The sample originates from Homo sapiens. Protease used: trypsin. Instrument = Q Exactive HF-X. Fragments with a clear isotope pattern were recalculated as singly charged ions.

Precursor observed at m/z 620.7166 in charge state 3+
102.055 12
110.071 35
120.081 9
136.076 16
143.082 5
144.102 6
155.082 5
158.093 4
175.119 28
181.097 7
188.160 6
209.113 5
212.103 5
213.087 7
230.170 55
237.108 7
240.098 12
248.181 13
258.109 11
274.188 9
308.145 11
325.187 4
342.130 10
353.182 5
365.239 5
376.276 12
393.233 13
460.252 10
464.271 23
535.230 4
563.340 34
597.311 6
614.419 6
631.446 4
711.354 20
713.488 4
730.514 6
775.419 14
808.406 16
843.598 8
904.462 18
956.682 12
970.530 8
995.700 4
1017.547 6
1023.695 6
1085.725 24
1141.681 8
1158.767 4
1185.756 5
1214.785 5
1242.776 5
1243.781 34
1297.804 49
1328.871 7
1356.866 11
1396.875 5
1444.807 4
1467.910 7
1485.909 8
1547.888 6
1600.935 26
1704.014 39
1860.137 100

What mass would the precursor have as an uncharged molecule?
Evaluating 3 × (m/z − 1.00728) gives 1859.128 Da.

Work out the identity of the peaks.
- 102.055: immonium E
- 136.076: immonium Y
- 158.093: y1-NH3
- 175.119: y1
- 230.170: cleaved tag
- 342.130: internal PDE
- 365.239: a1
- 393.233: b1
- 464.271: b2
- 563.340: b3
- 614.419: y3-NH3
- 631.446: y3
- 713.488: y4-NH3
- 730.514: y4
- 775.419: b5
- 843.598: y5
- 904.462: b6
- 956.682: y6
- 1017.547: b7
- 1085.725: y7
- 1297.804: y9
- 1396.875: y10
- 1467.910: y11
- 1860.137: parent

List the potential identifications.
(+229.16)-YAVPDEILVVK(+229.16)R
Conf.: confident

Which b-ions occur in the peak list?
b1, b2, b3, b5, b6 and b7.

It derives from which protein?
Acetyl-coenzyme A synthetase 2-like, mitochondrial (ACSS1, Q9NUB1), residues 623 to 634.

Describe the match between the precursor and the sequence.
m/z (calc) = 620.7168; error = -0.3 ppm.

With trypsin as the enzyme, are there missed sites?
n = 1; after K11.